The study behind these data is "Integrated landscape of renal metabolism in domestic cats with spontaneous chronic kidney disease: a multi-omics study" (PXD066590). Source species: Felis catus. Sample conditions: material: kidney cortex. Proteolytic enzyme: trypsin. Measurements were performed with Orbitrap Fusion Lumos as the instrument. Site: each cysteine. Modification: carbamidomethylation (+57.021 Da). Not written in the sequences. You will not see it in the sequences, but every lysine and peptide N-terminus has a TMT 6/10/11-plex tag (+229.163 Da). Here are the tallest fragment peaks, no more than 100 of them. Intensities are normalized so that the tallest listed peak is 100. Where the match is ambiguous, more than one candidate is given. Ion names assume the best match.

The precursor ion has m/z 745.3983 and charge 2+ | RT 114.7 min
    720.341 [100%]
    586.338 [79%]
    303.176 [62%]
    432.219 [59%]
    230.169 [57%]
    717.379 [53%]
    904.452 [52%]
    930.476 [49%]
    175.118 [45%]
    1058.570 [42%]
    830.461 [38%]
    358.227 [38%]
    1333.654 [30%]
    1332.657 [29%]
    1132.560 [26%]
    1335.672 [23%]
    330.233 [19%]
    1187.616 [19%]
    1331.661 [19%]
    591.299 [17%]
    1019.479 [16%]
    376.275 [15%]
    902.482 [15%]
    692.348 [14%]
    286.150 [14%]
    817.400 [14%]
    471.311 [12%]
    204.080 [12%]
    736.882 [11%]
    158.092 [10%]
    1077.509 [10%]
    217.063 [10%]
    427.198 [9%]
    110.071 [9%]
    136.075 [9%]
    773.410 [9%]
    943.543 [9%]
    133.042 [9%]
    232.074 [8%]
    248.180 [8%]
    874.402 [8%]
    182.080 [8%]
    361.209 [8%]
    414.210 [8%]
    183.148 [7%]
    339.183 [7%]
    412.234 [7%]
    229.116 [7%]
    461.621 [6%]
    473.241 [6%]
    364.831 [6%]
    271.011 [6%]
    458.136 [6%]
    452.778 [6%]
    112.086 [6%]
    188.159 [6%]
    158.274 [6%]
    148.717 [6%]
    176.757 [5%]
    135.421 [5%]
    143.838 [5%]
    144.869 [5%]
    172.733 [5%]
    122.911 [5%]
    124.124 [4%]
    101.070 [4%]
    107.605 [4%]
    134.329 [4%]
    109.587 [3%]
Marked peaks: {"y1": 175.118, "y2": 303.176, "y3": 432.219, "y6": 773.410, "y7": 904.452, "y8": 1019.479, "y9": 1132.560, "b1": 358.227, "b2": 471.311, "b3": 586.338, "b4": 717.379, "b5": 830.461, "b6": 943.543, "b7": 1058.570, "b8": 1187.616, "y1-17": 158.092, "y2-17": 286.150, "y3-18": 414.210, "a1": 330.233, "precursor-17^2": 736.882, "internal LD": 229.116, "internal LDMI": 473.241, "Q immonium": 101.070, "R-17 immonium": 112.086, "whole tag": 230.169}
Best hit: QLDMILDEQR (99%)
Cleavages seen: 9 of 9; From protein: L-type lectin-like domain-containing protein (LMAN1, A0ABI7XWC2); Residues: 359-368; Neutral mass: 1488.782 Da; Residues the ladder does not order: none